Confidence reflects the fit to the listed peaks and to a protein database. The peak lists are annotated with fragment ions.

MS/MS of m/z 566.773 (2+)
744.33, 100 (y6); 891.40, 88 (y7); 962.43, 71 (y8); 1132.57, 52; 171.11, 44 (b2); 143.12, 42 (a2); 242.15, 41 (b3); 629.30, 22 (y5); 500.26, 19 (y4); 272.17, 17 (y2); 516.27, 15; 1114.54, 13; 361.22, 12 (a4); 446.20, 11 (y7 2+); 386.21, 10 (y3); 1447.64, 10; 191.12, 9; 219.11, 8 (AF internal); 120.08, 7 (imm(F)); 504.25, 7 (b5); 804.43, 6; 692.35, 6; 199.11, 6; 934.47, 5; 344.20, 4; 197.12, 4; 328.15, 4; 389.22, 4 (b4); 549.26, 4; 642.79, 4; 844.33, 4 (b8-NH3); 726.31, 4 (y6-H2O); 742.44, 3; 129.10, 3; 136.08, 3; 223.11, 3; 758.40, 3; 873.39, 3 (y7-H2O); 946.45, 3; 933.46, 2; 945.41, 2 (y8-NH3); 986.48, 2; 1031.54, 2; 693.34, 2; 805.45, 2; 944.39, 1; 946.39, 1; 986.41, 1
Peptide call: GLAFDENNPR
ID confidence: 0.99
Alternative assignments: n/a
Mods: none
Formula: C48H73N15O17
Calculated mass: 1131.5309 Da
Matched intensity: 75%
Bonds covered: 7 of 9
Order not fixed by the main ion series: G1-L2, P9-R10

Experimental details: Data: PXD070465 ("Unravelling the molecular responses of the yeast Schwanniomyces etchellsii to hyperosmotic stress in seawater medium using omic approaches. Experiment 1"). Sample details: organism: Schwanniomyces etchellsii; strain: CECT 11406; material: yeast cells. Protein digestion was performed with trypsin. Mass spectrometer: TripleTOF 6600+.